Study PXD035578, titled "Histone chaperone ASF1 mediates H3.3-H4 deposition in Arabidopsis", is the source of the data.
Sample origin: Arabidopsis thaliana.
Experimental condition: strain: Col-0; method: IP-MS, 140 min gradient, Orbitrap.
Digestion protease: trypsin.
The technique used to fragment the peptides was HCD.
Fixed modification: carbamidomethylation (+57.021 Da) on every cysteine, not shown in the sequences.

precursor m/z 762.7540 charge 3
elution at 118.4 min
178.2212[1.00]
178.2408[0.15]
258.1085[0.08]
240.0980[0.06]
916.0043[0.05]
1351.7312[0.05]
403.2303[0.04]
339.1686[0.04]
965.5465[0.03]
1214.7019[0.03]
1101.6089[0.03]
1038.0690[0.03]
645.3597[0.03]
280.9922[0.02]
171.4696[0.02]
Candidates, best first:
1) EQVVAGTLHHLTLEILEAGQK, 90%
Modifications: none | Mass error: +1.0 ppm | Explained intensity: 26% | Backbone bonds with an ion: 8 of 20
Peak labels:
178.2212[1.00] [none]
178.2408[0.15] [none]
258.1085[0.08] [b2]
240.0980[0.06] [b2-18]
916.0043[0.05] [y17^2+]
1351.7312[0.05] [y12]
403.2303[0.04] [y4]
339.1686[0.04] [b3-18]
965.5465[0.03] [y18^2+]
1214.7019[0.03] [y11]
1101.6089[0.03] [y10]
1038.0690[0.03] [none]
645.3597[0.03] [y6]
280.9922[0.02] [none]
171.4696[0.02] [none]